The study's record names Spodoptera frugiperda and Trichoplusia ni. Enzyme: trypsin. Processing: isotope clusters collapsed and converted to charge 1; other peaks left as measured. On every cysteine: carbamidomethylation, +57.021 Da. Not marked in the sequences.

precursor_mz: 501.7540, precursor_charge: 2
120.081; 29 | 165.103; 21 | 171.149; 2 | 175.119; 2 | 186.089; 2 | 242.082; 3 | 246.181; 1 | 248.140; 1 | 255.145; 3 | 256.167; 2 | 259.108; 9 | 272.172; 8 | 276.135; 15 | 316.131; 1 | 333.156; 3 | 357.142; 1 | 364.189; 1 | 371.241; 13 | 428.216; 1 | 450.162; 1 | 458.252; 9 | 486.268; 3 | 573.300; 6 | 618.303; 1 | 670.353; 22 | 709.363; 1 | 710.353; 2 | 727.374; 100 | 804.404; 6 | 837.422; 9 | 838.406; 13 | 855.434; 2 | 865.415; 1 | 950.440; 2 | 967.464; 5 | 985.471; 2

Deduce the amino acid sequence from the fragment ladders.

Precursor neutral mass is 1001.493 Da (m/z 501.7540, charge state 2+).

We read the y series from the C-terminus, starting from water plus a proton (19.018):
y1 175.119: +156.101 = R
y2 272.172: +97.053 = P
y3 371.241: +99.069 = V
y4 486.268: +115.027 = D
y5 573.300: +87.032 = S
y6 670.353: +97.053 = P
y7 727.374: +57.021 = G
y8 855.434: +128.060 = Q
Step from the final y ion to the whole peptide (MH+): 147.07 = F

b ladder, starting at 1.007 for a proton, read from the N-terminus:
b2 276.135: +275.128 = a gap, perhaps F + Q, or K + M(+15.99)
b3 333.156: +57.021 = G

FQGPSDVPR, calculated mass 1001.493 Da, is the peptide that was matched.

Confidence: near certain
Ion assignments:
y1 +R	175.119
y2 +P	272.172
y3 +V	371.241
y4 +D	486.268
y5 +S	573.300
y6 +P	670.353
y7 +G	727.374
y7++	364.189
y8 +Q	855.434
y8++	428.216
b2 +FQ	276.135
b3 +G	333.156
y2-NH3	255.145
y7-H2O	709.363
y7-NH3	710.353
y8-H2O	837.422
y8-NH3	838.406
b2-NH3	259.108
b3-NH3	316.131
a2	248.140
QG internal	186.089
GPSD internal	357.142
immonium F	120.081